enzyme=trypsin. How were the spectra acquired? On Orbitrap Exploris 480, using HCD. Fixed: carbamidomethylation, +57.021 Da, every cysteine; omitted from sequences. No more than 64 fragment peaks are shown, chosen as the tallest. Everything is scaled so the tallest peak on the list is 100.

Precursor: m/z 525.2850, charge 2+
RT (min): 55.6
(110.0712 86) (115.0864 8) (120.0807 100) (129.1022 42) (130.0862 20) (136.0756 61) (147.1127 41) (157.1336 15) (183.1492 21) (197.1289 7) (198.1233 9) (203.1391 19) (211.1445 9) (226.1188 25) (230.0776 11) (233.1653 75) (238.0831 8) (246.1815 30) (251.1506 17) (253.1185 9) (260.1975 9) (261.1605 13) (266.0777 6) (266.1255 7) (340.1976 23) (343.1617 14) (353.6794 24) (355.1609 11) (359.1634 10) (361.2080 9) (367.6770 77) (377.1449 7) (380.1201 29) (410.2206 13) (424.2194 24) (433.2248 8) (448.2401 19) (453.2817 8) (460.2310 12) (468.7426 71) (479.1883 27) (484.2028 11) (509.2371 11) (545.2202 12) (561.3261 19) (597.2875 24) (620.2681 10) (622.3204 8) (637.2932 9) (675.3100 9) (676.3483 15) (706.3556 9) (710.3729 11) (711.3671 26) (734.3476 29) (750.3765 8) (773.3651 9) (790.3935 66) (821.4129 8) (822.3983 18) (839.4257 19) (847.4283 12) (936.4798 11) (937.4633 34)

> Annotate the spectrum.
203.14 is y2 +LA | 340.20 is y3 +H | 453.28 is y4 +L | 711.37 is y6 +EE | 839.43 is y7 +Q | 936.48 is y8 +P | 468.74 is y8(2+) | 211.14 is b2 +LP | 597.29 is b5 +QEE | 710.37 is b6 +L | 847.43 is b7 +H | 424.22 is b7(2+) | 821.41 is y7-H2O | 822.40 is y7-NH3 | 460.23 is y8-NH3(2+) | 183.15 is a2 | 355.16 is int PQE | 484.20 is int PQEE | 509.24 is int EELH | 734.35 is int PQEELH | 110.07 is imm. H

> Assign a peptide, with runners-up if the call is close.
LPQEELHLA (99%)